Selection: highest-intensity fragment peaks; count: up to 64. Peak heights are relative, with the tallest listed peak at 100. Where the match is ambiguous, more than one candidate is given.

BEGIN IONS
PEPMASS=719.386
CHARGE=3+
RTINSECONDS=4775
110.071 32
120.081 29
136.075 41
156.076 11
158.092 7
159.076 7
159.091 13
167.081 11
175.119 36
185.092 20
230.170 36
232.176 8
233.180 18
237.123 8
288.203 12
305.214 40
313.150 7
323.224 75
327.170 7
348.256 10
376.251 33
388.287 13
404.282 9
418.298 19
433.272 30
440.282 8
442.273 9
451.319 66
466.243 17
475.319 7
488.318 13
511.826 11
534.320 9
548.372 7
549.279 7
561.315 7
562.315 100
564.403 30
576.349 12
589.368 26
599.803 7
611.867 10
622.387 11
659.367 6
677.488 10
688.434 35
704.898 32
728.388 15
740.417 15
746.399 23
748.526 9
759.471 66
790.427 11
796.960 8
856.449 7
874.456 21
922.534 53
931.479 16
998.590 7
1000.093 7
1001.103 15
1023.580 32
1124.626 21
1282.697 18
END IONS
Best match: (+304.21)-QEPSQGTTTYAVTSILR
Chance of being right: 0.99
Could also be: nothing close
Molecular formula: C87[13C]7H155N23[15N]2O32 | Calculated monoisotopic mass: 2155.1446 Da | Matched intensity: 51% | Bond coverage: 15 of 16 | Neutral mass: 2155.136 Da | Order taken from the database: S14-I15
Peak assignments: y1 175.119, y2 288.203, y4 488.318, y5 589.368, y6 688.434, y7 759.471, y8 922.534, y9 1023.580, y10 1124.626, y12 1282.697, b1 433.272, b2 562.315, b3 659.367, b4 746.399, b5 874.456, b6 931.479, y1-NH3 158.092, b4-H2O 728.388, b5-H2O 856.449, a2 534.320, internal GT 159.076, internal PS-H2O 167.081, internal PS 185.092, internal PSQ 313.150, Imm-Y 136.075, tag ion 305.214

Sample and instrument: The sample was taken from Homo sapiens. Proteolysis was carried out with trypsin. Fragmentation by HCD; spectra measured on Orbitrap Exploris 480.